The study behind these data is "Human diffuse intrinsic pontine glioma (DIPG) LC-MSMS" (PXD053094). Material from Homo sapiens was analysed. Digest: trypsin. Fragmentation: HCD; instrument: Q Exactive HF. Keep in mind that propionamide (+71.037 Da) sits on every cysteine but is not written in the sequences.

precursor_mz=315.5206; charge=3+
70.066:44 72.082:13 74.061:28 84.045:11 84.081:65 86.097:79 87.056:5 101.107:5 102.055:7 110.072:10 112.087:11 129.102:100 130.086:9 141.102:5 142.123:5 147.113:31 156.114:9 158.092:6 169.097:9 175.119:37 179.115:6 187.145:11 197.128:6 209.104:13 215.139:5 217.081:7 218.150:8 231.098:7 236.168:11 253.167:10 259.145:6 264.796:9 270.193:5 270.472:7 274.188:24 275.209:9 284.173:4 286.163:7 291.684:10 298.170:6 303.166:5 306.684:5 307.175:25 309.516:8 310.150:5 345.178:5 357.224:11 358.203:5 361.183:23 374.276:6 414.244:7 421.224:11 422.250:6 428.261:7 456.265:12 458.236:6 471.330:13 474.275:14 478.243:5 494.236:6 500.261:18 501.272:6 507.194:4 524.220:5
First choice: TKDEPVKK - 99%
Mods: none; Elemental formula: C41H73N11O14; Calculated mass: 943.5338 Da; Error: +6.5 ppm; Share of listed intensity explained: 44%; Bond coverage: 7 of 7; Protein: Ribosome quality control complex subunit NEMF (NEMF, O60524); Species: Homo sapiens; Observed mass: 943.540 Da; Stretches of unproven order: none
Marked peaks:
mz,ion
70.066,imm. P
72.082,imm. V
74.061,y1 2+
84.045,imm. E-H2O
84.081,imm. K-NH3
101.107,imm. K
102.055,imm. E
129.102,y1-H2O
130.086,y1-NH3
147.113,y1
236.168,y4 2+
275.209,y2
291.684,y5-H2O 2+
309.516,precursor-H2O 3+
345.178,b3
358.203,y6 2+
374.276,y3
422.250,y7 2+
471.330,y4